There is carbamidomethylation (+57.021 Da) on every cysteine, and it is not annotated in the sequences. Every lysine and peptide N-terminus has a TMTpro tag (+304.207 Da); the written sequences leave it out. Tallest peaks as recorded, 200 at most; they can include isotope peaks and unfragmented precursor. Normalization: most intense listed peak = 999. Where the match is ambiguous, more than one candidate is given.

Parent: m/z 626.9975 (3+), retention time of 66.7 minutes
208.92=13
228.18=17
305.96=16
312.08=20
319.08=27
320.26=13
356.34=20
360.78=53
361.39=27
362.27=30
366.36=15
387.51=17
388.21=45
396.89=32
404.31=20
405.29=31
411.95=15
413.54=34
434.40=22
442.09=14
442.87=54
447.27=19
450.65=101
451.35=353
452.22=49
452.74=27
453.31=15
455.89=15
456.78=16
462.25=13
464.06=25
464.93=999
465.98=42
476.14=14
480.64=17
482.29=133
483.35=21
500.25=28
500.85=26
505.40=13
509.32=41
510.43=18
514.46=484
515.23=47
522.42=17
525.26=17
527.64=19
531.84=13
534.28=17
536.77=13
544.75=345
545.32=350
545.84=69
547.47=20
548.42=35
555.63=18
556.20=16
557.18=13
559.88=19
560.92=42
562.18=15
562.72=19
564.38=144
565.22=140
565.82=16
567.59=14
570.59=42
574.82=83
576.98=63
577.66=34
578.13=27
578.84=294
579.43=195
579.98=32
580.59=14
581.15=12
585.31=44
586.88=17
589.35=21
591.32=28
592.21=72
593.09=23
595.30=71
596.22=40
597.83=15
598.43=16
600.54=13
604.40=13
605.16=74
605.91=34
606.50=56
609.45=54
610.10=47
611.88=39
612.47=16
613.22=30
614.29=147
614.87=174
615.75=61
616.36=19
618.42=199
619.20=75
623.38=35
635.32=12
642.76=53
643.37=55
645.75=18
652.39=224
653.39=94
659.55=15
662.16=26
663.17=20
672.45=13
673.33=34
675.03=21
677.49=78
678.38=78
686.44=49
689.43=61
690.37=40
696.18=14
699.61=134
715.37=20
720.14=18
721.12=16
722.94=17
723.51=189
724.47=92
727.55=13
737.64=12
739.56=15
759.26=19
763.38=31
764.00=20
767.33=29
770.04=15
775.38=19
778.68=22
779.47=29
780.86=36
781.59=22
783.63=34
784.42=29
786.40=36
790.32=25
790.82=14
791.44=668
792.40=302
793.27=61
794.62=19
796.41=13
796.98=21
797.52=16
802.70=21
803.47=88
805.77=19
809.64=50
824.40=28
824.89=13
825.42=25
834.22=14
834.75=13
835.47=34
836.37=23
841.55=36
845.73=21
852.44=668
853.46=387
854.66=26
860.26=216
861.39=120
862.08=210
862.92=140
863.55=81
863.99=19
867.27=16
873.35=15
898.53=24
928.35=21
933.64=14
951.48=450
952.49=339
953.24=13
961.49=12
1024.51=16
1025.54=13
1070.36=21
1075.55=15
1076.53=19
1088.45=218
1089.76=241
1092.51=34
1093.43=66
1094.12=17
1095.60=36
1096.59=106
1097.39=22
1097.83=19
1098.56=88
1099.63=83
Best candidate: GFNPAHVEAGLYGSR
Estimated confidence: 99%
Modifications: only the fixed ones
Calculated monoisotopic mass: 1877.9709 Da
Mass error: -0.1 ppm
Matched intensity: 46%
Stretches of unproven order: G1-F2, P4-A5, G10-L11, Y12-R15
Annotation:
| m/z | ion |
|---|---|
| 464.93 | b6++ |
| 482.29 | y4 |
| 483.35 | y4 M+1 |
| 509.32 | b2 |
| 510.43 | b2 M+1 |
| 514.46 | b7++ |
| 544.75 | y10++ |
| 578.84 | b8++ |
| 614.29 | b9++ |
| 623.38 | b3 |
| 652.39 | y6 |
| 653.39 | y6 M+1 |
| 699.61 | b11++ |
| 723.51 | y7 |
| 724.47 | y7 M+1 |
| 791.44 | b5 |
| 792.40 | b5 M+1 |
| 852.44 | y8 |
| 853.46 | y8 M+1 |
| 951.48 | y9 |
| 952.49 | y9 M+1 |
| 1088.45 | y10 |

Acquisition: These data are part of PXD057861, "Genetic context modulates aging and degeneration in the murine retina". Sampled organism(s): Mus musculus. The sample: material: retina; mixed conditions: nine mouse strains at 4, 12 and 18 months, both sexes, plus pooled carrier channel. The protease used was trypsin. Instrument: Orbitrap Eclipse; fragmentation: CID. Expect fragment mass errors of up to 0.5 m/z.